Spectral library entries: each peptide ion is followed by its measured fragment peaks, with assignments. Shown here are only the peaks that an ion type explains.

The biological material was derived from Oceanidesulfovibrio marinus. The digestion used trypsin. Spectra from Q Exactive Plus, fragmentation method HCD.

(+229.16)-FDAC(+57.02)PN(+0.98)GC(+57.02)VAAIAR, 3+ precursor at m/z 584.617
  112.087 ... 7.1 Imm-R-NH3
  120.081 ... 12.2 Imm-F
  133.043 ... 9.0 Imm-C(cam)
  158.092 ... 10.8 y1-NH3
  175.119 ... 100.0 y1
  229.129 ... 5.1 y2-NH3
  230.170 ... 38.7 whole tag
  246.157 ... 7.1 y2
  359.239 ... 6.8 y3
  430.277 ... 15.9 y4
  492.266 ... 17.8 b2
  501.314 ... 38.1 y5
  515.261 ... 6.8 y10^2
  563.301 ... 20.7 b3
  600.383 ... 17.9 y6
  695.337 ... 5.2 a4
  723.332 ... 12.1 b4
  760.409 ... 7.6 y7
  817.433 ... 9.7 y8
  932.471 ... 5.3 y9
Posterior probability: 0.98

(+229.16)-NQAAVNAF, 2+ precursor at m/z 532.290
  101.071 ... 1.3 Imm-Q
  120.081 ... 22.5 Imm-F
  143.118 ... 3.5 internal-AV-CO
  158.092 ... 19.3 internal-NA-CO
  166.086 ... 34.6 y1
  171.113 ... 4.4 internal-AV
  186.087 ... 21.2 internal-NA
  214.118 ... 20.5 internal-VN
  230.170 ... 4.5 whole tag
  237.123 ... 18.9 y2
  285.155 ... 7.4 internal-AVN
  333.155 ... 1.1 y3-H2O
  334.139 ... 3.0 y3-NH3
  344.213 ... 5.8 b1
  351.165 ... 1.8 y3
  356.192 ... 1.8 internal-AAVN
  433.209 ... 1.5 y4-NH3
  444.276 ... 1.0 a2
  472.271 ... 21.3 b2
  515.312 ... 3.6 a3
  523.779 ... 1.1 precursor-NH3^2
  543.308 ... 36.8 b3
  586.350 ... 6.6 a4
  597.318 ... 2.7 b4-NH3
  614.345 ... 100.0 b4
  685.418 ... 5.5 a5
  713.413 ... 39.1 b5
  799.465 ... 2.4 a6
  827.456 ... 23.7 b6
  898.495 ... 4.0 b7
Posterior probability: 0.99

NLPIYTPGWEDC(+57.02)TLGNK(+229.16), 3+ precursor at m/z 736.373
  102.055 ... 8.0 Imm-E
  133.043 ... 7.5 Imm-C(cam)
  136.076 ... 19.5 Imm-Y
  159.092 ... 15.4 Imm-W
  200.139 ... 51.5 a2
  228.134 ... 17.1 b2
  230.170 ... 57.8 whole tag
  325.186 ... 13.7 b3
  341.161 ... 6.3 internal-PGW
  374.208 ... 13.6 internal-PIY
  376.275 ... 53.9 y1
  438.268 ... 3.7 b4
  470.204 ... 11.6 internal-PGWE
  475.255 ... 12.5 internal-PIYT
  490.319 ... 25.2 y2
  530.313 ... 8.1 y3-NH3
  547.340 ... 100.0 y3
  585.230 ... 15.7 internal-PGWED
  601.335 ... 3.7 b5
  629.328 ... 3.9 internal-PIYTPG
  660.423 ... 26.5 y4
  702.382 ... 5.3 b6
  753.368 ... 9.6 y11^2
  761.474 ... 8.6 y5
  921.506 ... 6.3 y6
  1036.531 ... 7.1 y7
  1165.572 ... 4.1 y8
Posterior probability: 0.99

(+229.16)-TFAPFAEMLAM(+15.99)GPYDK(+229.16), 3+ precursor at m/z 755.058
  102.055 ... 15.7 Imm-E
  104.053 ... 58.2 Imm-M
  120.081 ... 10.7 Imm-F
  136.076 ... 8.2 Imm-Y
  155.081 ... 12.8 internal-GP
  201.087 ... 32.8 internal-AE
  205.064 ... 6.1 internal-M(+15.99)G
  219.080 ... 12.5 internal-AM(+15.99)
  230.170 ... 47.5 whole tag
  245.130 ... 5.8 internal-PF
  276.101 ... 5.9 internal-AM(+15.99)G
  316.167 ... 9.7 internal-FAP
  331.218 ... 5.7 b1
  376.213 ... 30.5 y4^2
  376.275 ... 100.0 y1
  404.723 ... 11.5 y5^2
  445.208 ... 18.4 internal-PFAE
  446.243 ... 7.0 y6-CH4SO^2
  478.242 ... 9.5 y6^2
  478.287 ... 10.2 b2
  491.303 ... 39.3 y2
  521.330 ... 4.7 a3
  549.323 ... 63.8 b3
  646.377 ... 5.4 b4
  654.367 ... 26.7 y3
  733.721 ... 8.8 precursor-CH4SO^3
  751.419 ... 62.5 y4
  765.449 ... 4.4 a5
  790.429 ... 4.1 y5-H2O
  793.445 ... 44.6 b5
  808.441 ... 95.3 y5
  864.482 ... 26.6 b6
  891.479 ... 23.6 y6-CH4SO
  955.476 ... 23.1 y6
  962.515 ... 23.6 y7-CH4SO
  993.525 ... 99.9 b7
  1026.513 ... 18.1 y7
  1075.598 ... 4.5 y8-CH4SO
  1096.570 ... 4.6 a8
  1124.566 ... 41.1 b8
  1237.649 ... 12.0 b9
  1308.685 ... 6.9 b10
Posterior probability: 0.99

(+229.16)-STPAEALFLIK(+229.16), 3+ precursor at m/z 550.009
  102.055 ... 6.9 Imm-E
  120.081 ... 77.7 Imm-F
  157.133 ... 1.5 internal-AL-CO
  169.097 ... 1.3 internal-PA
  185.128 ... 1.3 internal-AL
  201.087 ... 2.4 internal-AE
  230.170 ... 13.4 whole tag
  233.164 ... 18.8 internal-LF-CO
  245.183 ... 1.1 y2^2
  261.159 ... 10.1 internal-LF
  298.138 ... 2.6 internal-PAE
  301.724 ... 1.2 y3^2
  317.202 ... 1.5 b1
  332.196 ... 1.2 internal-ALF
  359.248 ... 1.5 y1-NH3
  376.275 ... 83.0 y1
  418.249 ... 10.7 b2
  489.359 ... 100.0 y2
  586.339 ... 11.8 b4
  602.443 ... 47.6 y3
  687.386 ... 1.6 a5
  715.381 ... 36.1 b5
  749.511 ... 28.5 y4
  758.424 ... 3.7 a6
  768.409 ... 1.2 b6-H2O
  786.418 ... 78.3 b6
  862.595 ... 2.1 y5
  871.508 ... 2.2 a7
  899.503 ... 33.3 b7
  1046.570 ... 6.0 b8
  1159.654 ... 1.2 b9
Posterior probability: 0.99